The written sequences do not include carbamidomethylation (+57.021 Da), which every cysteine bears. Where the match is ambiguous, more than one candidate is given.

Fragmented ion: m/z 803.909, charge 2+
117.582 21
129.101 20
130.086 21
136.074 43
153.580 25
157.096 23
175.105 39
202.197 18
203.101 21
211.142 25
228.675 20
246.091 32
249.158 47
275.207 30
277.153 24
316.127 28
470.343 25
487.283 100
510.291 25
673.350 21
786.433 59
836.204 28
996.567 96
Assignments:
y2	275.207
y4	487.283
y6	673.350
y7	786.433
y9	996.567
b2	203.101
y1-H2O	129.101
y1-NH3	130.086
b3-H2O	316.127
a2	175.105
int PI	211.142
int MN	246.091
int PIIAD	510.291
Imm-Y	136.074
ID: TTMNYPIIADPDKK, 0.90
Mods: none; Theoretical neutral mass: 1605.8072 Da; Bond coverage: 6 of 13; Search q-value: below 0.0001; Measured neutral mass: 1605.803 Da

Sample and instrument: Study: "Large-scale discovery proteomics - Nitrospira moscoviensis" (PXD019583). Organism: Nitrospira moscoviensis. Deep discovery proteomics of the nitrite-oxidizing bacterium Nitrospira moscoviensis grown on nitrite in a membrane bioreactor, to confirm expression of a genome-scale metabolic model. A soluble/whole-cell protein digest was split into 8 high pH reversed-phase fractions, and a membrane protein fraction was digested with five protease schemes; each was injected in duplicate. Conditions of this sample: run type: fraction series; strain: M-1; genome: NZ_CP011801.1; material: cells; medium: NOB mineral salts medium with nitrite; setting: membrane bioreactor, steady state; extract: soluble protein fraction, high pH reversed-phase fractionated; fraction: high pH fraction 8. The enzyme used for digestion was trypsin. Tandem mass spectra were obtained on Q Exactive.